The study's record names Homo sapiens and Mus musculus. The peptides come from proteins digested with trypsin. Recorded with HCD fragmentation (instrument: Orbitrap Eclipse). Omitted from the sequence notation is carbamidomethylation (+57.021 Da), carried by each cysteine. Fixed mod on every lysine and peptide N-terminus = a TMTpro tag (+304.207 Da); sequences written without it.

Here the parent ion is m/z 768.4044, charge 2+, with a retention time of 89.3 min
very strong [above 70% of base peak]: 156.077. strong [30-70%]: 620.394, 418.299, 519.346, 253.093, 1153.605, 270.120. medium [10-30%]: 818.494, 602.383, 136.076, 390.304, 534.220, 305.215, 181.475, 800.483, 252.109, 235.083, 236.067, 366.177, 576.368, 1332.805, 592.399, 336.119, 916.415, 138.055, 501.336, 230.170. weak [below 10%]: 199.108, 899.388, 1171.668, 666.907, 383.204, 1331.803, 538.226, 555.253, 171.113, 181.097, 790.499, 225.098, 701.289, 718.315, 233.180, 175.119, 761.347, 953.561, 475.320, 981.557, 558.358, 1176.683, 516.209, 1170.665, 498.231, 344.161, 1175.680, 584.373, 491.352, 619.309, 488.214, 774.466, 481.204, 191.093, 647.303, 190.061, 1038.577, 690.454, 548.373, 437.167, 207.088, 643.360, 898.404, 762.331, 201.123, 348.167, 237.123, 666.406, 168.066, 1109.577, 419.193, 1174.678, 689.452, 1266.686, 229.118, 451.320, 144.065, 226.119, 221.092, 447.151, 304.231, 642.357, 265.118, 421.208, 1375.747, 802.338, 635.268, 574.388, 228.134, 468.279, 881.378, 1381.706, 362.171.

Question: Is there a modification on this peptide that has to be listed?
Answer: Modifications to report: none.

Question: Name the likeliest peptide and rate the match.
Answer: LTTPTYGDLNH
Probability: 99%

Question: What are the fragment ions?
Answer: 136.08 [immonium Y]; 156.08 [y1]; 171.11 [int TP-28]; 181.10 [int TP-18]; 199.11 [int TP]; 201.12 [int DL-28]; 221.09 [int YG]; 228.13 [int LN]; 229.12 [int DL]; 237.12 [int TY-28]; 252.11 [y2-18]; 253.09 [y2-17]; 265.12 [int TY]; 270.12 [y2]; 305.22 [cleaved tag]; 336.12 [int YGD]; 344.16 [int PTY-18]; 362.17 [int PTY]; 366.18 [y3-17]; 383.20 [y3]; 390.30 [a1]; 418.30 [b1]; 419.19 [int PTYG]; 437.17 [int TYGD]; 481.20 [y4-17]; 491.35 [a2]; 498.23 [y4]; 501.34 [b2-18]; 519.35 [b2]; 534.22 [int PTYGD]; 538.23 [y5-17]; 555.25 [y5]; 592.40 [a3]; 602.38 [b3-18]; 620.39 [b3]; 647.30 [int PTYGDL]; 701.29 [y6-17]; 718.32 [y6]; 790.50 [a5]; 800.48 [b5-18]; 802.34 [y7-17]; 818.49 [b5]; 898.40 [y8-18]; 899.39 [y8-17]; 916.42 [y8]; 953.56 [a6]; 981.56 [b6]; 1038.58 [b7]; 1153.61 [b8]; 1266.69 [b9]

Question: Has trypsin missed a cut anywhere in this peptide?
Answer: The peptide contains none.

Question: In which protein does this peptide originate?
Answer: Tubulin beta-4A chain (TUBB4A, P04350, Homo sapiens), residues 217 to 227 (other genes whose proteins hold it: 8).